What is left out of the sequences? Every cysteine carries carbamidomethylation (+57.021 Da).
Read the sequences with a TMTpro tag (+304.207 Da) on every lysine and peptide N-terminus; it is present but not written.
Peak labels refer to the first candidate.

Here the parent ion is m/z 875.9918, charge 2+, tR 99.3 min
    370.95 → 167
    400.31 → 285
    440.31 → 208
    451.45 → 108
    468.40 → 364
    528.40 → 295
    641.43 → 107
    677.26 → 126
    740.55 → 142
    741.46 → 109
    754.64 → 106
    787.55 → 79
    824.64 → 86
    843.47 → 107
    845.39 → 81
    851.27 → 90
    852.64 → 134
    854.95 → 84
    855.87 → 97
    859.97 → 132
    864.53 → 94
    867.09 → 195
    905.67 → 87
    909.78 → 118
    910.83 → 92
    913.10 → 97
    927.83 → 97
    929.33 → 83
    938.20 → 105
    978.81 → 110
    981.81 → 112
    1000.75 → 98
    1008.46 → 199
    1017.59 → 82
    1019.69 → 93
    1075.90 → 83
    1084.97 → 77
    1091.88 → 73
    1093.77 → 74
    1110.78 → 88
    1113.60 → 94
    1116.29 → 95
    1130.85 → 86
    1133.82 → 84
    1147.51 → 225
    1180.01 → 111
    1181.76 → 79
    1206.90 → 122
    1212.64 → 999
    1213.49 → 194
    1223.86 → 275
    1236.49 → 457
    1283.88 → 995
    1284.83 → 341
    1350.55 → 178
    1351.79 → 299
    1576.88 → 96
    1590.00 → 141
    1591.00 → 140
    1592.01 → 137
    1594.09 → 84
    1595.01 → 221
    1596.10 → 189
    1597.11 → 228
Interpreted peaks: y3-NH3 400.31 | a1 440.31 | b1 468.40 | b5 864.53 | prec-H2O(2+) 867.09 | y8 1000.75 | b7 1091.88 | y11 1283.88 | y11 iso1 1284.83 | b11 1576.88
Candidate: YPSVLNLNEELR
Est. probability: 99%
Calculated mass: 1749.9586 Da | Precursor error: +6.0 ppm | Matched intensity: 25% | Observed mass: 1749.969 Da | Order not fixed by the main ion series: P2-V4, N6-L7, N8-L11

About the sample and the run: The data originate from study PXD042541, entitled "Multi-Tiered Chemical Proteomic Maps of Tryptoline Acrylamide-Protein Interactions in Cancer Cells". This sample is of Homo sapiens origin. The study maps protein targets of stereochemically defined, alkyne-tagged tryptoline acrylamide electrophiles (stereoprobes) in human cancer cells. It combines protein-directed and cysteine-directed activity-based protein profiling of compound-treated cells. Each run appears to combine several compound treatments in one multiplexed sample. Human cancer cells treated with alkynylated stereoprobes; labelled proteins enriched and analysed by multiplexed chemoproteomic LC-MS/MS on Orbitrap Fusion/Eclipse. The sample: strain: Ramos; material: cells. Protease for the digest: trypsin. Fragmented by CID. Fragment tolerance: 0.5 m/z.